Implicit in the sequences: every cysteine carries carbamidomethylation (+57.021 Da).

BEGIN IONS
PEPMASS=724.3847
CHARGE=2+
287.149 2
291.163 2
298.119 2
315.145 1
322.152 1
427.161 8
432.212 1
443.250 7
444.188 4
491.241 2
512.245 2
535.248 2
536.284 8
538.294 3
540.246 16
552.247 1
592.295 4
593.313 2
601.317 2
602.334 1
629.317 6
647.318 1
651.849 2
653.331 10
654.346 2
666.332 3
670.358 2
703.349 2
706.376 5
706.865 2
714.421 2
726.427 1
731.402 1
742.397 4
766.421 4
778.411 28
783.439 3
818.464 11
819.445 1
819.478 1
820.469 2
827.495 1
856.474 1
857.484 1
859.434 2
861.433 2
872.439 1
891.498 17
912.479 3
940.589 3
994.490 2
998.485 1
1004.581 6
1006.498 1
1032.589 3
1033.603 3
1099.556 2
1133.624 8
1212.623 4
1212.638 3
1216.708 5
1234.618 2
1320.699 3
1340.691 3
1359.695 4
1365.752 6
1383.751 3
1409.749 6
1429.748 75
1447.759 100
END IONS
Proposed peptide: QWELLLEK[hydroxyisobutyryl]M[Oxidation]R (90%)
Molecular formula: C65H106N16O19S
Precursor error: +0.5 ppm
Bonds covered: 7 of 9
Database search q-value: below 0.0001
Stretches of unproven order: Q1-W2, M9-R10
Peaks accounted for: 322.152 (y2), 536.284 (y3), 778.411 (y5), 891.498 (y6), 1004.581 (y7), 1133.624 (y8), 315.145 (b2), 444.188 (b3), 670.358 (b5), 783.439 (b6), 912.479 (b7), 647.318 (y4-H2O), 827.495 (y6-CH4SO), 298.119 (b2-NH3), 427.161 (b3-NH3), 540.246 (b4-NH3), 653.331 (b5-NH3), 766.421 (b6-NH3), 287.149 (a2), 1447.759 (p)

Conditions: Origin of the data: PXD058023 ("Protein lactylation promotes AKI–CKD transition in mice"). The biological source of the sample is Mus musculus. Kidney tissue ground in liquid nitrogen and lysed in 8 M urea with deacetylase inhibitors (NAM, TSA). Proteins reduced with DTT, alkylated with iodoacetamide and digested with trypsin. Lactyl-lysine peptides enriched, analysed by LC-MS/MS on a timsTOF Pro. Conditions of this sample: material: kidney. Proteins were proteolysed with trypsin. The mass spectrometer was timsTOF Pro. Where isotope peaks gave a fragment's charge, it was converted to its singly charged m/z.